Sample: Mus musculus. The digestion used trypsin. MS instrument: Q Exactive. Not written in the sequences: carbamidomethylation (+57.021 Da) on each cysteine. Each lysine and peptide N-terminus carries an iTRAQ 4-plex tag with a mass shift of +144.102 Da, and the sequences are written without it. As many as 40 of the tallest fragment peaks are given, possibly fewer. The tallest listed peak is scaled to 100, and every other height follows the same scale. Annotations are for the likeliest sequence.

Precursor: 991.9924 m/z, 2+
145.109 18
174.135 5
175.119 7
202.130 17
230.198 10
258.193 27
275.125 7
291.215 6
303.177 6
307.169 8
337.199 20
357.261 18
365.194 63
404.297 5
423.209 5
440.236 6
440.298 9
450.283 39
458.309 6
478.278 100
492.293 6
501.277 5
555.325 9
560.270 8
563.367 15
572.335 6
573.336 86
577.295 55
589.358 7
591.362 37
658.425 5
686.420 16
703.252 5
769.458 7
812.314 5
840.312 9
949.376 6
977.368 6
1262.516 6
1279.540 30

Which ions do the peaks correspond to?
145.11  intact tag
174.14  a1
175.12  y1
202.13  b1
275.13  internal HH
303.18  y2
337.20  a2
365.19  b2
423.21  y3-NH3
440.24  y3
450.28  a3
478.28  b3
560.27  y4-NH3
563.37  a4
577.30  y4
591.36  b4
703.25  internal PGCLCD
1262.52  y10-NH3
1279.54  y10

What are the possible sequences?
- GYLLLPGCLCDHHQR 99%

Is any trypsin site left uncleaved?
No missed sites.

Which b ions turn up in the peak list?
b1, b2, b3 and b4.